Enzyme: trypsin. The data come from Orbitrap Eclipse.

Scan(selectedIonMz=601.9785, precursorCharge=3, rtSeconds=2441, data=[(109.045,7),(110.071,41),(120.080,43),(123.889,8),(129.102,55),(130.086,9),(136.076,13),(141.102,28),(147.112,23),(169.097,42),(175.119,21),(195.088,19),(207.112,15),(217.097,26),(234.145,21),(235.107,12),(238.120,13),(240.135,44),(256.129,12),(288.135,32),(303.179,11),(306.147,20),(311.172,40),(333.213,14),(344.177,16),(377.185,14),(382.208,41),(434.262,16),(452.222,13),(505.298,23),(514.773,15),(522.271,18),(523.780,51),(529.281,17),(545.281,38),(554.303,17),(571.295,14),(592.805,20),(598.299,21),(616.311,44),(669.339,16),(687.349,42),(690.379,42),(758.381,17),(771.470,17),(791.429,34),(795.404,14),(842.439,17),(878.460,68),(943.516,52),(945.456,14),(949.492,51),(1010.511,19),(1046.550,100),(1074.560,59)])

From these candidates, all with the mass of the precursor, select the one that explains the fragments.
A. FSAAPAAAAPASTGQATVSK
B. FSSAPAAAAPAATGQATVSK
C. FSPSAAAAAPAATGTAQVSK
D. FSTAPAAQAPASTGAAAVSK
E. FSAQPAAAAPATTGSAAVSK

Candidate A. Per candidate, the matched b and y ions number 18 for A, 8 for B, 6 for C, 5 for D and 5 for E.

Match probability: 99%
Ions assigned:
120.080 → imm. F
129.102 → y1-H2O
130.086 → y1-NH3
141.102 → internal AP-CO
147.112 → y1
169.097 → internal AP
207.112 → a2
217.097 → b2-H2O
234.145 → y2
235.107 → b2
238.120 → internal PAS-H2O
240.135 → internal AAP
256.129 → internal PAS
288.135 → b3-H2O
306.147 → b3
311.172 → internal AAPA
333.213 → y3
377.185 → b4
382.208 → internal PAAAA
434.262 → y4
505.298 → y5
514.773 → y11-H2O++
523.780 → y11++
545.281 → b6
598.299 → b7-H2O
616.311 → b7
669.339 → b8-H2O
687.349 → b8
690.379 → y7
758.381 → b9
791.429 → y8
878.460 → y9
949.492 → y10
1046.550 → y11